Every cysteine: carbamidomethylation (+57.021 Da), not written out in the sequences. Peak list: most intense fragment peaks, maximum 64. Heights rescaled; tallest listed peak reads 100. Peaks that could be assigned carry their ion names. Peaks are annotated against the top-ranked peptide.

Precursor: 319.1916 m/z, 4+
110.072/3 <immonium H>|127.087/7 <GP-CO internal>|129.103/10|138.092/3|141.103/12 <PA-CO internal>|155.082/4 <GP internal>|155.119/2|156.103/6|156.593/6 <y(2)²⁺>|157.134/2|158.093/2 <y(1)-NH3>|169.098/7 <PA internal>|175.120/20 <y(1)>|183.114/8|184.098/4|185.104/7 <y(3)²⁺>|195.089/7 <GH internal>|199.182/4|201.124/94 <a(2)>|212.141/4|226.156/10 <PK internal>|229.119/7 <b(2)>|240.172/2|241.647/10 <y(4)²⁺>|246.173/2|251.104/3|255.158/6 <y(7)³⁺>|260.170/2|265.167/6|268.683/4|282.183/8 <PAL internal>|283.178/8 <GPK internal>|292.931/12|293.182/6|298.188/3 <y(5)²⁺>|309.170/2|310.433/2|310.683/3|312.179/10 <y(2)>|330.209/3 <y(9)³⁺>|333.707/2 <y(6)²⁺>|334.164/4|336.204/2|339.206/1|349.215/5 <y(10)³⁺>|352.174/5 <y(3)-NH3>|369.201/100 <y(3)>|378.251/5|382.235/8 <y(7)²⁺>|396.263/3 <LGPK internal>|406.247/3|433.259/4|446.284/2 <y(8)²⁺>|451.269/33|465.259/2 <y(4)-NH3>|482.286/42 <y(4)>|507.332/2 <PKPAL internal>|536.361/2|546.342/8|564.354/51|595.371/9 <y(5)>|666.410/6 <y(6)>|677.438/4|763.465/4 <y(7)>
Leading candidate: DLGPKPALIGHR (very high, 99%)
Mods: none
Calculated mass: 1272.7303 Da
Share of listed intensity explained: 68%
Backbone bonds with an ion: 10 of 11
Precursor neutral mass: 1272.737 Da
Residues the ladder does not order: D1-L2

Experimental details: The sample is from Homo sapiens. Peptides were generated by digestion with trypsin. The spectra were recorded with HCD fragmentation.